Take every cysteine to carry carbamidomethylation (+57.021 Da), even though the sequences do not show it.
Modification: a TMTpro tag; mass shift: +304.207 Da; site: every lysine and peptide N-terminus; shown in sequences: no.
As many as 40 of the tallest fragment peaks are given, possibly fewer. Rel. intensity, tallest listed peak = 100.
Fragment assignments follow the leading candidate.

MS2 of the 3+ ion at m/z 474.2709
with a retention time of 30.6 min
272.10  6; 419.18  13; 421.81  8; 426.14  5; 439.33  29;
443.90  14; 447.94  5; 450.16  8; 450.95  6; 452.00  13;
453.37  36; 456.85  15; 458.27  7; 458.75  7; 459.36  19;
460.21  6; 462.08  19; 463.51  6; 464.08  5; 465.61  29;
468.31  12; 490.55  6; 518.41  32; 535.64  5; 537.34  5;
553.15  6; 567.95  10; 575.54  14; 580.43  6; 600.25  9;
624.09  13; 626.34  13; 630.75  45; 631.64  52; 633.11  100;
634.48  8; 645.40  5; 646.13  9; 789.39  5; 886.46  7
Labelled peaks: 272.10 [y2 +PR], 452.00 [y7^2], 419.18 [b1 +N], 518.41 [b2 +V], 575.54 [b7^2], 624.09 [b8^2 +P], 626.34 [y5-NH3], 789.39 [y6-NH3], 886.46 [y7-NH3], 468.31 [precursor-H2O^3]
Candidate peptides:
1) NVPYSQRPR	0.98
Molecular formula: C56[13C]7H102N18[15N]2O17; Theoretical neutral mass: 1419.7907 Da; Explained intensity: 21%; From protein: Plexin-A2 (Plxna2, P70207); Protein positions: 1539-1547; Taxon: Mus musculus; Measured neutral mass: 1419.791 Da; Residues the ladder does not order: P3-R7

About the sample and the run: Organism of origin: Mus musculus. The sample: material: retina; mixed conditions: nine mouse strains at 4, 12 and 18 months, both sexes, plus pooled carrier channel. enzyme=trypsin. Instrument and fragmentation method: Orbitrap Eclipse, CID. Low-resolution MS/MS; allow 0.5 m/z on fragment masses.